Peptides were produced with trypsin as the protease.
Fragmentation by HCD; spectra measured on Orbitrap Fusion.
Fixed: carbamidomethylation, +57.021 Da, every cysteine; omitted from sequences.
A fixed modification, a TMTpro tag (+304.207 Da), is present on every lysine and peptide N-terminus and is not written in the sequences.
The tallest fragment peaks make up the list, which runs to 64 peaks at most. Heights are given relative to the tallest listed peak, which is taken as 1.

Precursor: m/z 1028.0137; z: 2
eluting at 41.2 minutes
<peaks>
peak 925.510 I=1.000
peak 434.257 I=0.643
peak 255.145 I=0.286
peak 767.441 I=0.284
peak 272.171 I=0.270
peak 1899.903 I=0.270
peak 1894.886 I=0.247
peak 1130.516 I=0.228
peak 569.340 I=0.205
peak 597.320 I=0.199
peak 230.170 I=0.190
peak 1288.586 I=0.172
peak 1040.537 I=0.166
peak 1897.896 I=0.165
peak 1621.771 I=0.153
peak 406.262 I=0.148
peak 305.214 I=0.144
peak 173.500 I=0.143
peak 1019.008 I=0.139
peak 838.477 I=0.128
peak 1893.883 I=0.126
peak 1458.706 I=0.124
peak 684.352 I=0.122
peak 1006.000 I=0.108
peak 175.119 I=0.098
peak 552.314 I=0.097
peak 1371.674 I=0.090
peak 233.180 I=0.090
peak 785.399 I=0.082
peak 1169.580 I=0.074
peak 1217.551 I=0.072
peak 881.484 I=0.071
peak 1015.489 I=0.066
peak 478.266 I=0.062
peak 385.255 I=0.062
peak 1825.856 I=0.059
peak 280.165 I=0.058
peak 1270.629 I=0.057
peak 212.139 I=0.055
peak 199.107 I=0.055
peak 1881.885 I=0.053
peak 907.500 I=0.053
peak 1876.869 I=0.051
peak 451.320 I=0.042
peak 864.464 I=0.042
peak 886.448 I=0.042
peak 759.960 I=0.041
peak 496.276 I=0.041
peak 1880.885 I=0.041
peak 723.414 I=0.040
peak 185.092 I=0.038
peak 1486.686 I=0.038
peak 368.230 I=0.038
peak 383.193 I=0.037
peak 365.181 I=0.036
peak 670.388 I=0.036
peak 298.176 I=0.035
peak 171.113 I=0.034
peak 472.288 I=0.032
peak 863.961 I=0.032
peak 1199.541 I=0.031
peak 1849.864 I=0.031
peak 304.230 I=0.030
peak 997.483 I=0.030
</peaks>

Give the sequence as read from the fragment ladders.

At charge 2+, a precursor m/z of 1028.0137 gives a neutral mass of 2054.013 Da.

For the y series, read from the C-terminus and start from water plus a proton (19.018):
y1 175.119: +156.101 = R
y2 272.171: +97.052 = P
y3 385.255: +113.084 = L/I
y4 472.288: +87.033 = S
y5 569.340: +97.052 = P
y6 670.388: +101.048 = T
y7 767.441: +97.053 = P
y8 838.477: +71.036 = A
y9 925.510: +87.033 = S
y10 1040.537: +115.027 = D
y11 1169.580: +129.043 = E
y12 1270.629: +101.049 = T
y13 1371.674: +101.045 = T
y14 1458.706: +87.032 = S
y15 1621.771: +163.065 = Y
Last y ion to MH+: 433.25 = E with the terminal +304.21

b ladder from the N-terminus, baseline proton = 1.007:
b1 434.257: +433.250 = E with the terminal +304.21
b2 597.320: +163.063 = Y
b3 684.352: +87.032 = S
b4 785.399: +101.047 = T
b5 886.448: +101.049 = T
b6 1015.489: +129.041 = E
b7 1130.516: +115.027 = D
b8 1217.551: +87.035 = S
b9 1288.586: +71.035 = A
b11 1486.686: +198.100 = possibly P + T (order not shown)

The match is the peptide EYSTTEDSAPTPSLPR. Its calculated mass is 2054.013 Da. Caveat: nothing in these steps tells L from I.

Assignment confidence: 0.99
Annotation:
- internal PT-CO, 171.113
- y1, 175.119
- internal PS, 185.092
- internal PT, 199.107
- y2-NH3, 255.145
- y2, 272.171
- internal PSL-H2O, 280.165
- internal PSL, 298.176
- cleaved tag, 305.214
- y3-NH3, 368.230
- internal PTPS, 383.193
- y3, 385.255
- a1, 406.262
- b1, 434.257
- y4, 472.288
- internal PTPSL, 496.276
- y5-NH3, 552.314
- y5, 569.340
- b2, 597.320
- y6, 670.388
- b3, 684.352
- y7, 767.441
- b4, 785.399
- y8, 838.477
- b5, 886.448
- y9-H2O, 907.500
- y9, 925.510
- b6-H2O, 997.483
- b6, 1015.489
- prec-H2O^2+, 1019.008
- y10, 1040.537
- b7, 1130.516
- y11, 1169.580
- b8-H2O, 1199.541
- b8, 1217.551
- y12, 1270.629
- b9, 1288.586
- y13, 1371.674
- y14, 1458.706
- b11, 1486.686
- y15, 1621.771